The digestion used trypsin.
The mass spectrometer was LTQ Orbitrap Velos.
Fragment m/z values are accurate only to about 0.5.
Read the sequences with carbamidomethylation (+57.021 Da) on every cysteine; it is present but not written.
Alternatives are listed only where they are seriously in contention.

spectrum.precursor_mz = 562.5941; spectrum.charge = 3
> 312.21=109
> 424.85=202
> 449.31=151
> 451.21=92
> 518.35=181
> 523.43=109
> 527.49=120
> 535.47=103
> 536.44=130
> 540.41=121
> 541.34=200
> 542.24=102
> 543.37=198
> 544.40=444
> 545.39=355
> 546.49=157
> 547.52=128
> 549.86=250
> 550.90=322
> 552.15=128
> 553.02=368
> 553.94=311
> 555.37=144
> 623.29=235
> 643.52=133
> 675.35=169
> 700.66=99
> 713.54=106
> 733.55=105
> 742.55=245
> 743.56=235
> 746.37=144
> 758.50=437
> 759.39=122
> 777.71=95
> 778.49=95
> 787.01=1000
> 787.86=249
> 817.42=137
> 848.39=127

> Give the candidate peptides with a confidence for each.
* IGDDTLEATM[Oxidation]PVDHR, probability 0.99

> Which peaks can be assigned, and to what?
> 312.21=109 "y2"
> 424.85=202 "?"
> 449.31=151 "?"
> 451.21=92 "?"
> 518.35=181 "?"
> 523.43=109 "b10-18^2+"
> 527.49=120 "?"
> 535.47=103 "?"
> 536.44=130 "y9^2+"
> 540.41=121 "?"
> 541.34=200 "?"
> 542.24=102 "?"
> 543.37=198 "?"
> 544.40=444 "?"
> 545.39=355 "?"
> 546.49=157 "?"
> 547.52=128 "?"
> 549.86=250 "?"
> 550.90=322 "?"
> 552.15=128 "?"
> 553.02=368 "?"
> 553.94=311 "?"
> 555.37=144 "?"
> 623.29=235 "y5"
> 643.52=133 "y11^2+"
> 675.35=169 "?"
> 700.66=99 "?"
> 713.54=106 "?"
> 733.55=105 "?"
> 742.55=245 "?"
> 743.56=235 "?"
> 746.37=144 "?"
> 758.50=437 "y13^2+"
> 759.39=122 "?"
> 777.71=95 "?"
> 778.49=95 "?"
> 787.01=1000 "y14^2+"
> 787.86=249 "?"
> 817.42=137 "?"
> 848.39=127 "?"

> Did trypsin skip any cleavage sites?
No, none.

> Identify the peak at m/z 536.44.
The ion y9^2+ accounts for m/z 536.44: the last 9 residues (EATMPVDHR), charge 2+.

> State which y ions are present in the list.
y2, y5, y9, y11, y13 and y14.

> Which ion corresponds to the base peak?
That peak, m/z 787.01, is y14^2+: the last 14 residues (GDDTLEATMPVDHR), charge 2+.